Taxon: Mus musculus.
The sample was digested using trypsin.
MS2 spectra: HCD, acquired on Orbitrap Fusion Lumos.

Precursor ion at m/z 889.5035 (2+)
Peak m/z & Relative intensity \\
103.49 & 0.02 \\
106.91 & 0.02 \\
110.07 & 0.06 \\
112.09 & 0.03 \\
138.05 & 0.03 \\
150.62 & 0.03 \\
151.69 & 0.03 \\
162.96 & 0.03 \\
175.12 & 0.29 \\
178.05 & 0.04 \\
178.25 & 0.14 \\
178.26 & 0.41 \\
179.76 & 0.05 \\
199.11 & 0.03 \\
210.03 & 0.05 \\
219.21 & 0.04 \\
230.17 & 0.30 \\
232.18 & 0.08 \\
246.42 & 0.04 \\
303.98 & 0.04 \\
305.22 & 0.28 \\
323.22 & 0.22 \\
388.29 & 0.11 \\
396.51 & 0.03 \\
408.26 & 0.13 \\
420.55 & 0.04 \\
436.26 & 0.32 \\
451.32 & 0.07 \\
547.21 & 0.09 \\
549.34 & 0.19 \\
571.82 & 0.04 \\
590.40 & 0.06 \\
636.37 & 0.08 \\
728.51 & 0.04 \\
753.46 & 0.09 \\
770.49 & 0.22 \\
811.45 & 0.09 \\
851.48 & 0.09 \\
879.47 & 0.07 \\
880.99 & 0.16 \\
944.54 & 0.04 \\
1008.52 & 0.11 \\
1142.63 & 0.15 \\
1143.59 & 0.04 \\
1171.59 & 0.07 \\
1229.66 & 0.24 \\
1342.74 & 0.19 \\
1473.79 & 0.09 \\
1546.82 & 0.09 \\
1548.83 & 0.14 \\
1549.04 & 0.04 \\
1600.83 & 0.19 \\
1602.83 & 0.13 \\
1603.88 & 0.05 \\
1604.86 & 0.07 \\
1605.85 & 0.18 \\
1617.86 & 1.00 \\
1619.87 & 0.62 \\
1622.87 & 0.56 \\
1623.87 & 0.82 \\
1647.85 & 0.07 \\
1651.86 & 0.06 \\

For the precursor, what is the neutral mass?
(m/z − 1.00728) × 2 = 1776.992 Da.

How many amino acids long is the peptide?
Peptide length = 9 residues.

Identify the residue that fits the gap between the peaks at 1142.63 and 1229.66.
A residue mass of 87.03, that of serine (S), matches the observed gap of 87.03.

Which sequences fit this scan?
(tmtpro)-MLSGWEYK(tmtpro)R
Est. probability: 99%
Also possible: none

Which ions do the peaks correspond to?
175.12 (y1); 770.49 (y3); 1142.63 (y6); 571.82 (y6(2+)); 1229.66 (y7); 1342.74 (y8); 436.26 (b1); 549.34 (b2); 636.37 (b3); 879.47 (b5); 1008.52 (b6); 1171.59 (b7); 1603.88 (b8); 590.40 (y2-NH3); 753.46 (y3-NH3); 408.26 (a1); 851.48 (a5); 1143.59 (a7); 880.99 (prec-NH3(2+)); 112.09 (imm(R-NH3)); 305.22 (tag ion)

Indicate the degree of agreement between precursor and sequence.
The m/z should be 889.4994 in theory, so the error is +4.6 ppm.